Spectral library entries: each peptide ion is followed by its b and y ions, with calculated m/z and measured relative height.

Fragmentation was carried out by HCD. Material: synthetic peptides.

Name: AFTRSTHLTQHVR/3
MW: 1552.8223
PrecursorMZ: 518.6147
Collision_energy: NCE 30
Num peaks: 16
175.119 32 y1
219.113 12 b2
320.680 7 y5++
377.222 11 y6++
401.204 51 b7++
411.246 11 y3
457.746 23 b8++
508.270 12 b9++
539.305 30 y4
640.353 100 y5
640.828 9 b11++
664.341 27 b6
668.366 36 y11++
741.900 8 y12++
753.437 40 y6
801.400 46 b7

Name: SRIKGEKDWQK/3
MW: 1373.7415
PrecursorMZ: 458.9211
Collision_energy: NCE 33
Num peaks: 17
147.113 100 y1
244.140 25 b2
271.674 13 b5++
275.171 15 y2
357.224 27 b3
400.243 44 b7++
445.722 12 y7++
457.756 49 b8++
461.251 27 y3
485.319 41 b4
550.796 56 b9++
576.278 43 y4
614.825 45 b10++
671.383 60 b6
704.373 19 y5
799.478 30 b7
914.505 23 b8

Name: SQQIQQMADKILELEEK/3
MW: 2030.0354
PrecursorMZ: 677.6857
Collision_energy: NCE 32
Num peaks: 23
147.113 16 y1
216.098 100 b2
276.155 34 y2
344.156 42 b3
405.198 12 y3
457.241 8 b4
501.298 6 y8++
518.282 22 y4
585.299 2 b5
594.330 7 y10++
647.325 21 y5
659.850 11 y11++
723.879 17 y12++
760.409 38 y6
787.908 29 y13++
844.450 59 y14++
873.493 20 y7
908.480 56 y15++
1001.588 13 y8
1116.615 11 y9
1187.652 18 y10
1318.692 13 y11
1446.751 6 y12

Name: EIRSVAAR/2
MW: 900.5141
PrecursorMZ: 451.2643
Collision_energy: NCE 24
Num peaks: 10
175.119 20 y1
243.134 2 b2
246.156 2 y2
317.193 6 y3
386.743 100 y7++
399.235 3 b3
416.262 3 y4
503.294 9 y5
656.373 5 b6
727.410 12 b7

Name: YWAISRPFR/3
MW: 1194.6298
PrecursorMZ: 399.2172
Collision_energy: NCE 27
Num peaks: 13
175.119 3 y1
210.124 1 y3++
288.174 1 y4++
331.690 2 y5++
350.150 3 b2
388.232 8 y6++
419.240 3 y3
421.187 1 b3
423.751 100 y7++
516.791 58 y8++
662.373 1 y5
775.457 1 y6
846.494 1 y7

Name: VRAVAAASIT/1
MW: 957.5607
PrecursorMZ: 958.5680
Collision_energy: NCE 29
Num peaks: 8
256.177 23 b2
327.214 13 b3
426.282 19 b4
497.319 13 b5
568.357 14 b6
639.394 18 b7
726.426 36 b8
839.510 100 b9

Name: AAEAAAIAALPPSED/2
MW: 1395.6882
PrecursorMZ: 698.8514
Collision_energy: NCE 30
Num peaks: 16
134.045 2 y1
143.081 3 b2
263.087 2 y2
272.124 5 b3
343.161 5 b4
350.119 1 y3
414.198 9 b5
447.172 10 y4
485.235 17 b6
544.225 100 y5
598.320 10 b7
657.309 6 y6
669.357 12 b8
740.394 13 b9
799.383 2 y8
853.478 2 b10

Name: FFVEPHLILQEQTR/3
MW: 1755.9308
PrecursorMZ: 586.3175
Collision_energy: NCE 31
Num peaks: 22
175.119 5 y1
276.167 2 y2
295.144 24 b2
379.187 3 b6++
394.213 1 b3
404.225 6 y3
435.729 1 b7++
533.268 12 y4
569.322 29 y9++
617.849 100 y10++
661.326 21 y5
682.370 6 y11++
731.904 27 y12++
757.367 2 b6
774.410 41 y6
805.438 18 y13++
870.451 4 b7
887.495 52 y7
983.535 1 b8
1000.579 41 y8
1137.637 6 y9
1234.690 10 y10

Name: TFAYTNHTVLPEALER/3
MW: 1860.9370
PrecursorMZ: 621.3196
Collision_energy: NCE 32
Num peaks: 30
175.119 11 y1
249.123 53 b2
304.162 3 y2
320.160 15 b3
357.693 31 y6++
414.235 3 y7++
417.246 4 y3
418.190 2 b7++
468.714 3 b8++
483.224 1 b4
488.283 21 y4
518.248 2 b9++
582.822 11 y10++
623.317 1 b11++
639.844 6 y11++
690.367 11 y12++
714.378 100 y6
771.899 25 y13++
807.418 81 y14++
827.462 37 y7
835.373 3 b7
880.952 7 y15++
926.531 35 y8
936.421 6 b8
1027.578 37 y9
1035.489 8 b9
1148.573 4 b10
1164.637 8 y10
1278.680 2 y11
1379.728 1 y12